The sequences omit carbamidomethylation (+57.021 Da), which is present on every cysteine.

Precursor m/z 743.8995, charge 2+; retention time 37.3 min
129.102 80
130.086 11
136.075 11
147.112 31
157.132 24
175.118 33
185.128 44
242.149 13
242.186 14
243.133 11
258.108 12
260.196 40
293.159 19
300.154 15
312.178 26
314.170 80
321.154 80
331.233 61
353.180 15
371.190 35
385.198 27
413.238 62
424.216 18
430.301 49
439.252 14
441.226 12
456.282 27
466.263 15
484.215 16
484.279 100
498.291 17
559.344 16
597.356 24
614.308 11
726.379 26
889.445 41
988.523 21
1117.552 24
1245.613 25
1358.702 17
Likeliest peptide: KLQEVYTLAEHR 99%
Mods: none
Precursor error: -6.4 ppm
Explained intensity: 32%
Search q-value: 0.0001
Taxon: Mus musculus
Measured neutral mass: 1485.784 Da
Explained peaks: 136.075 Imm-Y, 175.118 y1, 242.186 b2, 312.178 y2, 314.170 int(LAE), 353.180 int(LQE-H2O), 371.190 int(LQE), 441.226 y3, 614.308 y10-H2O++, 726.379 y6, 889.445 y7, 988.523 y8, 1117.552 y9, 1245.613 y10, 1358.702 y11

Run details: Taxon: Mus musculus. Digested with trypsin. Mass spectrometer: Q Exactive HF. Fragmentation method: HCD.